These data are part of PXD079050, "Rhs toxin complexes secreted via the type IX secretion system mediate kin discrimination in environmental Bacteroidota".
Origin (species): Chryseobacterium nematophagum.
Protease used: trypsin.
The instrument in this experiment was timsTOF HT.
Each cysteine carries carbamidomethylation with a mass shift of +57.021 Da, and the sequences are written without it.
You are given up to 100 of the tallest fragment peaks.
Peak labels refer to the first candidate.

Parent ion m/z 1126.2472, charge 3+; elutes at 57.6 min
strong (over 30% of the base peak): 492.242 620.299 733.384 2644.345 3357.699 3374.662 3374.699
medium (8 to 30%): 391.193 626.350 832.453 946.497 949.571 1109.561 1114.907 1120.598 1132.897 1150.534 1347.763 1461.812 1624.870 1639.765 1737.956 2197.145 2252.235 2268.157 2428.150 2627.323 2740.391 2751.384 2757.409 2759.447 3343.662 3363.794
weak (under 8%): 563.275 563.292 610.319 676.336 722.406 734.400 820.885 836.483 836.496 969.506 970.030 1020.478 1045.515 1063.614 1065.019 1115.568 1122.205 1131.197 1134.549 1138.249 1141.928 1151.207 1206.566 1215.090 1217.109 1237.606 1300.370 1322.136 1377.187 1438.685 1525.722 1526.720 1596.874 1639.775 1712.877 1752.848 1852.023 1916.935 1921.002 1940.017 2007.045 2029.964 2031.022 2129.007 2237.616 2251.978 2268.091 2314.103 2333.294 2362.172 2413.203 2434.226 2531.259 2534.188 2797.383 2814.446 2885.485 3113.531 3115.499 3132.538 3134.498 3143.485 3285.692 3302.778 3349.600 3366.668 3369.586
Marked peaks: 391.193 y3, 492.242 y4, 563.275 y5, 610.319 internal PSNTPI, 620.299 y6, 626.350 b6, 676.336 y13++, 733.384 y7, 832.453 y8, 836.483 b8, 946.497 y9, 949.571 b9, 1063.614 b10, 1065.019 y20++, 1109.561 y10, 1237.606 y12, 1347.763 b13, 1438.685 y14, 1461.812 b14, 1525.722 y15, 1526.720 y15 M+1, 1596.874 a15, 1624.870 b15, 1639.765 y16, 1737.956 b16, 1752.848 y17, 1921.002 b18-H2O, 2029.964 y19, 2129.007 y20, 2197.145 b21, 2268.157 b22, 2314.103 y22, 2413.203 b23-H2O, 2428.150 y23, 2627.323 b25-NH3, 2644.345 b25, 2740.391 b26-NH3, 2751.384 y26, 2757.409 b26, 2797.383 b27-NH3, 2814.446 b27, 2885.485 b28, 3132.538 y30-H2O
Best hit: ILPSNTPILNNAVNYINSSNGAYNVIGATDTR
Reliability: 99%
Error: +4.1 ppm; Matched intensity: 49%; Bonds covered: 22 of 31; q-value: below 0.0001; Neutral mass: 3375.720 Da; Residues the ladder does not order: I1-T6, P7-I8, N11-A12, D30-R32